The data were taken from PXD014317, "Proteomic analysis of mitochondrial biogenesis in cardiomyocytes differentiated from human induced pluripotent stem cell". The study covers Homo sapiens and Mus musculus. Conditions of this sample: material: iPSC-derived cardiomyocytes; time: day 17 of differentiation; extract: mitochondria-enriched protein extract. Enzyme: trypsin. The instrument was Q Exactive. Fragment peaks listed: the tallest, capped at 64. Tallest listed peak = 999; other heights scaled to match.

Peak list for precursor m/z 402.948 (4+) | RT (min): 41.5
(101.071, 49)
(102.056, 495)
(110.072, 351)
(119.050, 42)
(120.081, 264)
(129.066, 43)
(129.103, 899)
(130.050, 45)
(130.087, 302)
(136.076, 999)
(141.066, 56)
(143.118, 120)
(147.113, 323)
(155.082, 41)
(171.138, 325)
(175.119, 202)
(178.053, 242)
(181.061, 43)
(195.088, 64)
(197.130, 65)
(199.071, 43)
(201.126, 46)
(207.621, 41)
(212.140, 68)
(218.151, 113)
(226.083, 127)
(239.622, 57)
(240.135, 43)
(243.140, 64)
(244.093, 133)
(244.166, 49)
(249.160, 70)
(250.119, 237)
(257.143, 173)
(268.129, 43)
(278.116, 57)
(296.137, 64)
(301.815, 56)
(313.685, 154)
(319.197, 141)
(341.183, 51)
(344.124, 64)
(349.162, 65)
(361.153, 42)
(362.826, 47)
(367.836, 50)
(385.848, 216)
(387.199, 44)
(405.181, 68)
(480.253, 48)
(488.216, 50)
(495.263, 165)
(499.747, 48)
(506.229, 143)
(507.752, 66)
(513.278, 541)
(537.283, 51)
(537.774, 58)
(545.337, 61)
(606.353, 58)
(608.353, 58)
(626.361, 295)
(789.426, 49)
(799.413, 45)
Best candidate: M[Oxidation]KETAENYLGHTAK
Match confidence: 99%
Also possible: none found
Molecular formula: C68H109N19O24S; Theoretical neutral mass: 1607.7614 Da; Backbone bonds with an ion: 8 of 13; Measured neutral mass: 1607.763 Da
Peak identities: 147.113 y1 +K; 218.151 y2 +A; 319.197 y3 +T; 513.278 y5 +GH; 257.143 y5^2; 626.361 y6 +L; 313.685 y6^2; 789.426 y7 +Y; 405.181 b3 +M[Oxidation]KE; 506.229 b4 +T; 129.103 y1-H2O; 130.087 y1-NH3; 201.126 y2-NH3; 495.263 y5-H2O; 608.353 y6-H2O; 507.752 y9-H2O^2; 212.140 b2-CH4SO; 341.183 b3-CH4SO; 488.216 b4-H2O; 195.088 GH internal; 226.083 EN-H2O internal; 244.093 EN internal; 250.119 NY-CO internal; 278.116 NY internal; 296.137 GHT internal; 102.056 imm(E); 110.072 imm(H); 136.076 imm(Y)